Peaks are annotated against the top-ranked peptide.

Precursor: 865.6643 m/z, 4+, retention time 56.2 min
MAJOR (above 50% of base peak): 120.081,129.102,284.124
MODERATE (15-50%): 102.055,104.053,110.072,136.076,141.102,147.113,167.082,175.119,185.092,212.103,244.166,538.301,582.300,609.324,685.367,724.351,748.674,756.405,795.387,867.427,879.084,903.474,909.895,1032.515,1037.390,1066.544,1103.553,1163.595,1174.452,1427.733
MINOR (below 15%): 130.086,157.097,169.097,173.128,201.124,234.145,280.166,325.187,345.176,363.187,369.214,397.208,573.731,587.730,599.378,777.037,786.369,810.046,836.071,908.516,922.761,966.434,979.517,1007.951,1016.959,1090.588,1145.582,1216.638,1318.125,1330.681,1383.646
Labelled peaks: 175.119 y1, 538.301 y4, 685.367 y5, 756.405 y6, 903.474 y7, 1032.515 y8, 1103.553 y9, 1216.638 y10, 1330.681 y11, 1427.733 y12, 1037.390 b9, 1174.452 b10, 587.730 b10++, 909.895 b15++, 966.434 b16++, 1016.959 b17++, 748.674 b19+++, 786.369 b20+++, 810.046 b21+++, 1007.951 b17-H2O++, 173.128 internal-SL-CO, 201.124 internal-SL, 212.103 internal-PN, 325.187 internal-PNL, 102.055 E immonium, 110.072 H immonium, 120.081 F immonium, 136.076 Y immonium
Ranking:
  TDTSHHDQDHPTFNK[Carbamidomethyl]ITPNLAEFAFSLYR	70%
  anything else	30%
Measured neutral mass: 3458.628 Da

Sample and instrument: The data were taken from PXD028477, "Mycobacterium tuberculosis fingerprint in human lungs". Species listed for the study: Homo sapiens and Mycobacterium tuberculosis H37Rv. Experimental condition: material: exhaled breath condensate; extract: total protein, trypsin digest. The proteins were cleaved with trypsin. The mass spectrometer used for acquisition was Q Exactive HF-X.